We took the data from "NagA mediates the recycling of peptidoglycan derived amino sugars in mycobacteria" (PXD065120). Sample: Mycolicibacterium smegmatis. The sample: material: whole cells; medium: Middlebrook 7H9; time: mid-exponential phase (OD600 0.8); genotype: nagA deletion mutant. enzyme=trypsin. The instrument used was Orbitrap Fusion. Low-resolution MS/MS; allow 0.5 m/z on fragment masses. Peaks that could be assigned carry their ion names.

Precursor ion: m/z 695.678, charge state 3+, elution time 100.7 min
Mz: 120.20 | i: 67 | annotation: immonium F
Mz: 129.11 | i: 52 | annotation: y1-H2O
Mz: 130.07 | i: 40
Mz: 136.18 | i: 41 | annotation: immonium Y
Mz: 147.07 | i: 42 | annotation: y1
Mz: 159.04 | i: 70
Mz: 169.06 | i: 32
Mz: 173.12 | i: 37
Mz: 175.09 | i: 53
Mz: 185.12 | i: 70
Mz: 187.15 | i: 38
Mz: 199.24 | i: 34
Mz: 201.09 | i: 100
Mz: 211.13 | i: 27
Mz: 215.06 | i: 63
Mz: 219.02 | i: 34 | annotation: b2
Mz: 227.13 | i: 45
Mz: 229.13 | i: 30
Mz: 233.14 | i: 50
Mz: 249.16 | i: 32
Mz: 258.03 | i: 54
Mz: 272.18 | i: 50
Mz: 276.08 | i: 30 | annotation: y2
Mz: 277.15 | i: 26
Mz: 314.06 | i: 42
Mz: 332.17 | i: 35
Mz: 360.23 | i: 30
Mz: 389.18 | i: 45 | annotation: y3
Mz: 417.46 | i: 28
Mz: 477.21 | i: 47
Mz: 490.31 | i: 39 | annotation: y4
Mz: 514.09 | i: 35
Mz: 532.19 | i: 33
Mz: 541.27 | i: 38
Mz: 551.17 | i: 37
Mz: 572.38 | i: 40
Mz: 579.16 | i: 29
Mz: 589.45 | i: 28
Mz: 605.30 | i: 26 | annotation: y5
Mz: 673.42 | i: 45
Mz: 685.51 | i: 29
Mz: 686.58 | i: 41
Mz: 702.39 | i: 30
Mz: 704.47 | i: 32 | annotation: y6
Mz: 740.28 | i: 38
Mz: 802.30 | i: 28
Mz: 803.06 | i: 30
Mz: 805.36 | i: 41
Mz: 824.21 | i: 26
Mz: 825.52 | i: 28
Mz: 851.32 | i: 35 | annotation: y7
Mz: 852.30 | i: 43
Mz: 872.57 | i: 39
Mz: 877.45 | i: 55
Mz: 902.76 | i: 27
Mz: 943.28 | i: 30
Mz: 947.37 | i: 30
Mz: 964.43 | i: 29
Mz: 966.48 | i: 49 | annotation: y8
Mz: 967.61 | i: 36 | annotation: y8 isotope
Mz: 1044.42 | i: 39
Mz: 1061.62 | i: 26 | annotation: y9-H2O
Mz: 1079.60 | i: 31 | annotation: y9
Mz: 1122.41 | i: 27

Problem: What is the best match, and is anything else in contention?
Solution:
- MSAPYVQGATIDFVDTIEK | confident, 99%

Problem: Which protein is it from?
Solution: HesB/YadR/YfhF family protein (MSMEG_4272, A0R061), residues 79 to 97.

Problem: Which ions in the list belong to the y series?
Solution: y1, y2, y3, y4, y5, y6, y7, y8 and y9.

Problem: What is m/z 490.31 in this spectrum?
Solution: The signal at m/z 490.31 corresponds to y4, namely the last 4 residues (TIEK), charge 1+.